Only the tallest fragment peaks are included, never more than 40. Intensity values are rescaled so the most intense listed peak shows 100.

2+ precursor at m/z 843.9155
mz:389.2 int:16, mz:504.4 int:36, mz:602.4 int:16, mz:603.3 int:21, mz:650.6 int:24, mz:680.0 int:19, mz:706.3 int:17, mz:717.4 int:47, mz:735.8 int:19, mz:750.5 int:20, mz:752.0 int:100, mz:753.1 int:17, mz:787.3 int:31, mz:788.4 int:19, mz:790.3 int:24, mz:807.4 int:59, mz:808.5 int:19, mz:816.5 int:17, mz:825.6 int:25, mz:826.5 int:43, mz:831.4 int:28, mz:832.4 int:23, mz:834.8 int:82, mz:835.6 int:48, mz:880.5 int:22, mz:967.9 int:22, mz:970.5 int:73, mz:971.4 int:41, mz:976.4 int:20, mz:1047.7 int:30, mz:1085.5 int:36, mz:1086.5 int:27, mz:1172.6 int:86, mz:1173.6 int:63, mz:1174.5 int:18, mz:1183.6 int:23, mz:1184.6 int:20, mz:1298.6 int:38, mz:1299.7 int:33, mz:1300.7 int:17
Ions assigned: [(389.2, "y3"), (504.4, "y4"), (603.3, "y5"), (750.5, "y6"), (807.4, "y7"), (970.5, "y8"), (1085.5, "y9"), (1172.6, "y10"), (1300.7, "y11"), (752.0, "y13++"), (787.3, "y14++"), (602.4, "b6"), (717.4, "b7"), (880.5, "b8"), (1183.6, "b11"), (1298.6, "b12"), (834.8, "parent-H2O++"), (808.5, "y7 isotope"), (971.4, "y8 isotope"), (1086.5, "y9 isotope"), (1173.6, "y10 isotope"), (1184.6, "b11 isotope"), (1299.7, "b12 isotope")]
Call: LASDKSDYGFVDIEK
Match confidence: confident
Other contenders: none found
Mods: none
Elemental formula: C75H115N17O27
Matched intensity: 69%
Cleavages seen: 11 of 14
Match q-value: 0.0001
Stretches of unproven order: S3-D4, I13-K15

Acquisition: The study covers Bathymodiolus thermophilus and Bathymodiolus azoricus. Conditions of this sample: material: gill tissue. Enzymatic digestion was performed using trypsin. Expect fragment mass errors of up to 0.5 m/z.